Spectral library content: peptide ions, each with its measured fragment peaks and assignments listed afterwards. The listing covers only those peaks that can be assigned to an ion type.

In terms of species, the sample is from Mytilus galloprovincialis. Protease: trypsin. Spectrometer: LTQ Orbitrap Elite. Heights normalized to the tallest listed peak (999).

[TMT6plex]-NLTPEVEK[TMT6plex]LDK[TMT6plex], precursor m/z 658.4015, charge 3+
(230.170 : 999) = whole tag
(316.218 : 68) = a1
(344.213 : 456) = b1
(376.275 : 444) = y1
(429.302 : 144) = a2
(457.298 : 260) = b2
(491.302 : 100) = y2
(530.348 : 74) = a3
(540.334 : 67) = b3-H2O
(558.343 : 534) = b3
(586.380 : 65) = y3-H2O
(604.385 : 117) = y3
(756.442 : 53) = a5
(784.440 : 311) = b5
(961.645 : 112) = y4
(1090.686 : 65) = y5
(1415.840 : 346) = y8
Confidence: confident

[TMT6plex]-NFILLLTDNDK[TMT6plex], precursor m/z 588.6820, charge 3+
(120.081 : 40) = immonium F
(189.087 : 22) = internal-TD-CO
(199.072 : 21) = internal-TD-H2O
(217.082 : 31) = internal-TD
(230.171 : 272) = whole tag
(344.214 : 135) = b1
(376.276 : 263) = y1
(463.288 : 138) = a2
(491.281 : 580) = b2
(576.372 : 114) = a3
(604.366 : 692) = b3
(689.453 : 73) = a4
(703.345 : 48) = y4-NH3
(717.450 : 999) = b4
(720.373 : 201) = y4
(802.539 : 35) = a5
(804.396 : 26) = y5-NH3
(821.422 : 217) = y5
(830.535 : 385) = b5
(934.504 : 48) = y6
Confidence: confident

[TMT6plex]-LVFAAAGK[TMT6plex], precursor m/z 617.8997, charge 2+
(120.081 : 77) = immonium F
(230.170 : 999) = whole tag
(315.260 : 315) = a1
(318.182 : 24) = internal-VFA
(343.254 : 568) = b1
(376.276 : 103) = y1
(414.328 : 127) = a2
(433.298 : 186) = y2
(442.323 : 353) = b2
(504.335 : 204) = y3
(561.396 : 55) = a3
(575.372 : 244) = y4
(589.392 : 326) = b3
(632.435 : 44) = a4
(646.409 : 215) = y5
(660.429 : 251) = b4
(703.470 : 26) = a5
(731.466 : 236) = b5
(793.479 : 347) = y6
(802.503 : 91) = b6
(859.522 : 20) = b7
(892.548 : 266) = y7
(1234.792 : 122) = prec
Confidence: confident